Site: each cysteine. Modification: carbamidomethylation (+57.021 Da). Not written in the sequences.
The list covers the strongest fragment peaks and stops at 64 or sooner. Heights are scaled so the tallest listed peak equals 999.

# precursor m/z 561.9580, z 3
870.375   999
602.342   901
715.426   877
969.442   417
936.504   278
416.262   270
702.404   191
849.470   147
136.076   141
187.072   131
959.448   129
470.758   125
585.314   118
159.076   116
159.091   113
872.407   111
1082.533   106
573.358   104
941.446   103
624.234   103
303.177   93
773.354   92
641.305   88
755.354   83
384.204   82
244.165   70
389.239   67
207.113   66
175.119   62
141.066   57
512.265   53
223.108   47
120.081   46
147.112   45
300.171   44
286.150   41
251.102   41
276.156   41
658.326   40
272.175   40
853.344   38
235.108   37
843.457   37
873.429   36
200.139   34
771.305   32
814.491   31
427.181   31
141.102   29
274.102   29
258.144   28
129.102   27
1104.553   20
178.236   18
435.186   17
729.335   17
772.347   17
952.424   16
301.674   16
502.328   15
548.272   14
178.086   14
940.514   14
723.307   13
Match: VFHGAENDVIWLQR
Reliability: very high, 99%
Runners-up: none
Modifications: none | Calculated monoisotopic mass: 1682.8529 Da | Precursor error: -0.4 ppm | Intensity explained: 64% | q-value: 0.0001 | Protein: Exosome complex component 10 homolog (LOC113502926, A0A7E5WIJ7) | Protein positions: 315-328
Annotation: imm. F 120.081, imm. W 159.091, y1+ 175.119, internal IW-CO 272.175, y2-NH3+ 286.150, internal IW 300.171, y4++ 301.674, y2+ 303.177, b3+ 384.204, y3+ 416.262, b8-NH3++ 427.181, b5+ 512.265, y4-NH3+ 585.314, y4+ 602.342, b6+ 641.305, y5+ 715.426, b7+ 755.354, y6+ 814.491, b8-NH3+ 853.344, b8+ 870.375, a9+ 941.446, b9-NH3+ 952.424, b9+ 969.442, b10+ 1082.533

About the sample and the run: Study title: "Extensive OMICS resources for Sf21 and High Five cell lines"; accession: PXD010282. The study covers Spodoptera frugiperda and Trichoplusia ni. Enzyme used for proteolysis: trypsin. Processing: isotope clusters collapsed and converted to charge 1; other peaks left as measured.